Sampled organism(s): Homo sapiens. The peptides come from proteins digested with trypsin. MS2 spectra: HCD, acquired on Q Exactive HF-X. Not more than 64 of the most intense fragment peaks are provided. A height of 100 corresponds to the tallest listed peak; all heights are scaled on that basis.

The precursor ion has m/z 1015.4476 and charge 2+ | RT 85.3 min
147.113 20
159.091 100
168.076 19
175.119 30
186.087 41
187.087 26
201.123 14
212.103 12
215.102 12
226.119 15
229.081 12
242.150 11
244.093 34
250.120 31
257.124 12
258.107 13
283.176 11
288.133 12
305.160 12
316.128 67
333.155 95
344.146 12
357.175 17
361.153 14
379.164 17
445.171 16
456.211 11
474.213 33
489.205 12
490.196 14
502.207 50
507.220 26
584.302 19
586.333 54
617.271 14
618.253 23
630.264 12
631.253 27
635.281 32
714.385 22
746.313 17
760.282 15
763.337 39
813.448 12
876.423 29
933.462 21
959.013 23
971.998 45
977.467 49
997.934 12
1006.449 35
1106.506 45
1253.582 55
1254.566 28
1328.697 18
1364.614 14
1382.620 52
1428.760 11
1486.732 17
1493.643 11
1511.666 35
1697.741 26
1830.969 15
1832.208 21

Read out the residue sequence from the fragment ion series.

The precursor m/z of 1015.4476 at charge 2+ translates to a neutral mass of 2028.881 Da.

The y series goes from the C-terminus, and its starting value is water plus a proton (19.018):
y1 147.113: +128.095 = K
y2 250.120: +103.007 = C
y3 379.164: +129.044 = E
y4 507.220: +128.056 = Q
y5 635.281: +128.061 = Q
y6 763.337: +128.056 = Q
y7 876.423: +113.086 = L/I
y8 977.467: +101.044 = T
y9 1106.506: +129.039 = E
y10 1253.582: +147.076 = F
y11 1382.620: +129.038 = E
y12 1511.666: +129.046 = E
y13 1697.741: +186.075 = W
Mass difference, last y ion to MH+: 332.15 = a gap that this step does not resolve

Reading from the N-terminal end, the b series starts at a proton (1.007):
b2 186.087: +185.080 = possibly A + N, or G + Q
b3 333.155: +147.068 = F

Sequence with mass gaps: [185.080 Da]FWEEFETLQQQECK. Any L could be I.

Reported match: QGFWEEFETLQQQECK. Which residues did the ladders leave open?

185.080: QG, 185.080 by calculation
Total: 2028.889 Da calculated, 2028.881 Da from the precursor.

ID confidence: very high
Fragment assignments:
y1+: 147.113
Imm-W: 159.091
b2-H2O+: 168.076
b2+: 186.087
internal LQ: 242.150
y2+: 250.120
internal QQ: 257.124
internal QE: 258.107
a3+: 305.160
b3-NH3+: 316.128
b3+: 333.155
y3-H2O+: 361.153
y3+: 379.164
internal WEE: 445.171
y4-NH3+: 490.196
b4-NH3+: 502.207
y4+: 507.220
y5-H2O+: 617.271
y5-NH3+: 618.253
b5-H2O+: 630.264
b5-NH3+: 631.253
y5+: 635.281
y6-NH3+: 746.313
y6+: 763.337
y7+: 876.423
y8+: 977.467
p-H2O++: 1006.449
y9+: 1106.506
y10+: 1253.582
y11-H2O+: 1364.614
y11+: 1382.620
y12-H2O+: 1493.643
y12+: 1511.666
y13+: 1697.741